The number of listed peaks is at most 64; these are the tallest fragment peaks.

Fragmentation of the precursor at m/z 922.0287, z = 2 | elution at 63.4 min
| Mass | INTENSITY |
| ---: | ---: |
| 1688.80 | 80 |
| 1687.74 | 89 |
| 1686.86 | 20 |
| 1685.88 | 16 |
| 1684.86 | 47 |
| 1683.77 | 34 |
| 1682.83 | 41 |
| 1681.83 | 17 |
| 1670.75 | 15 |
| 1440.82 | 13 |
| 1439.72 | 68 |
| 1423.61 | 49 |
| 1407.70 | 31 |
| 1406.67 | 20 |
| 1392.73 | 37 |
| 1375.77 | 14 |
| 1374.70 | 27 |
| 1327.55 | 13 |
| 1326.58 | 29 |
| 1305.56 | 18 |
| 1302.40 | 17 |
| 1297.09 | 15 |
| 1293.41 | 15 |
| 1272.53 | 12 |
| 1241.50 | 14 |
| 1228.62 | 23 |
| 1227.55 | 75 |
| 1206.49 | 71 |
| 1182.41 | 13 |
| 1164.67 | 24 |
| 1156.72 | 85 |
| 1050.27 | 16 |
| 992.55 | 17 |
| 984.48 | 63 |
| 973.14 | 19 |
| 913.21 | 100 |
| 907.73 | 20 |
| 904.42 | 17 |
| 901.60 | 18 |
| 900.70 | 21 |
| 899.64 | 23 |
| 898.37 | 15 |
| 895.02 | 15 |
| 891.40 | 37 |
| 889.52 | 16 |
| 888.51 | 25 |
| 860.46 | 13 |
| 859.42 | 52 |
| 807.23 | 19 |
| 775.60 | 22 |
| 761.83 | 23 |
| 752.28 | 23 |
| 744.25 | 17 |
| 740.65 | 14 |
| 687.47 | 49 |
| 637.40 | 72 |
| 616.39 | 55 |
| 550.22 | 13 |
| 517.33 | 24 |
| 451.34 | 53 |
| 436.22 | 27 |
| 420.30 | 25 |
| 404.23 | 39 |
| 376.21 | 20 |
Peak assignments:
376.21	a1
404.23	b1
451.34	y1
517.33	b2
550.22	y2 or y7++
616.39	b3
637.40	y3
687.47	b4
752.28	y4
859.42	b6
860.46	b6 isotope
913.21	p-H2O++
984.48	y6
1156.72	y8
1206.49	b9
1227.55	y9
1228.62	y9 isotope
1326.58	y10
1327.55	y10 isotope
1374.70	b11-H2O
1375.77	b11-H2O isotope
1392.73	b11
1439.72	y11
1440.82	y11 isotope
Peptide: [TMTpro]-VLVAGDTMDSVK[TMTpro]
Estimated confidence: confident
Not ruled out: -
Elemental formula: C68[13C]14H141N15[15N]4O25S
Theoretical neutral mass: 1842.0418 Da
Cleavages seen: 8 of 11
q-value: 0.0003
Protein match: AP-2 complex subunit alpha-2 (AP2A2, O94973)
Location: 154-165
Taxon: Homo sapiens
Observed mass: 1842.043 Da
Order not shown by the fragments: G5-D6, T7-M8, S10-V11

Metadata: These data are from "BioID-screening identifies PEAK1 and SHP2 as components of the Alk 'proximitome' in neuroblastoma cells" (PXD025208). The sample was sourced from Homo sapiens. The sample: strain: neuroblastoma cell line expressing inducible ALK-BirA*; material: cells; extract: streptavidin pull-down of biotinylated proteins. The sample was digested using trypsin. Fragmentation was carried out by CID, with Orbitrap Fusion Lumos as the instrument. Fragment tolerance: 0.5 m/z.